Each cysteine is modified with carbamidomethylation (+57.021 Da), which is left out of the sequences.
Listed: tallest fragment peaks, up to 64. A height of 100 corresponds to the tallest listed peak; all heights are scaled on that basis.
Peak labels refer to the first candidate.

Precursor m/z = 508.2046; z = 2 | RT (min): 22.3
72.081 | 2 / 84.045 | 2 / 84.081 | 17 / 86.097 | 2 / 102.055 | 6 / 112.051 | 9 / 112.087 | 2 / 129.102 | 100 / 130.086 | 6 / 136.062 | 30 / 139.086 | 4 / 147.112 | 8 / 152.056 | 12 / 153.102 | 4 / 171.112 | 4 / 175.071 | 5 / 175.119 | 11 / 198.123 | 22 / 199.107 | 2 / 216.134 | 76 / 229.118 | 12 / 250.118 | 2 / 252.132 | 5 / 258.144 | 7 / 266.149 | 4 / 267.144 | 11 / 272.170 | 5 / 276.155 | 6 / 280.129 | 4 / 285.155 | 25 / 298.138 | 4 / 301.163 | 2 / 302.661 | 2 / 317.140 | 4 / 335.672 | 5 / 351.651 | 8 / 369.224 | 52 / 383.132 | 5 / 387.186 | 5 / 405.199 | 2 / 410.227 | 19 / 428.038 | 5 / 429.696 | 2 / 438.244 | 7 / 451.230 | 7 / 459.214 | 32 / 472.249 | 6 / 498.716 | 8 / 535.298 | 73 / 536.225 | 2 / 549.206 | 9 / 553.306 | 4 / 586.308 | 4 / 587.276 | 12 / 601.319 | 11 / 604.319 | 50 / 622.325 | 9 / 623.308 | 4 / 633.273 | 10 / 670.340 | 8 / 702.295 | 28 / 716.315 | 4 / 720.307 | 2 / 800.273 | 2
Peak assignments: 84.081 [imm(K-NH3)]; 112.087 [imm(R-NH3)]; 175.119 [y1]; 198.123 [b2-H2O]; 199.107 [b2-NH3]; 216.134 [b2]; 272.170 [y2]; 285.155 [b3-H3PO4]; 317.140 [y5(2+)]; 351.651 [y6-H3PO4(2+)]; 369.224 [y3]; 383.132 [b3]; 438.244 [y4-H3PO4]; 459.214 [prec-H3PO4(2+)]; 535.298 [y5-H3PO4]; 536.225 [y4]; 549.206 [b5-H3PO4]; 633.273 [y5]; 702.295 [y6-H3PO4]; 800.273 [y6]
Top hit: SKS(+79.97)PS(+79.97)PPR
Chance of being right: 0.99
Modified residues: phosphorylation on S3 and phosphorylation on S5; Molecular formula: C36H64N12O18P2; Monoisotopic mass: 1014.3937 Da; Bond coverage: 6 of 7; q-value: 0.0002; Source protein: Apoptotic chromatin condensation inducer in the nucleus (ACIN1, A0A1D5QZ94); Organism: Macaca mulatta; Neutral mass: 1014.395 Da; Stretches of unproven order: S1-K2

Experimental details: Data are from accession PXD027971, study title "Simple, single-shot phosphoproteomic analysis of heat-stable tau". The study's record names Macaca mulatta and Rattus norvegicus. Experimental condition: material: dorsolateral prefrontal cortex; time: 28.6 years of age; age group: aged; extract: heat-stable fraction, TiO2 phosphopeptide enrichment. Digestion protease: trypsin. Acquisition instrument: Q Exactive.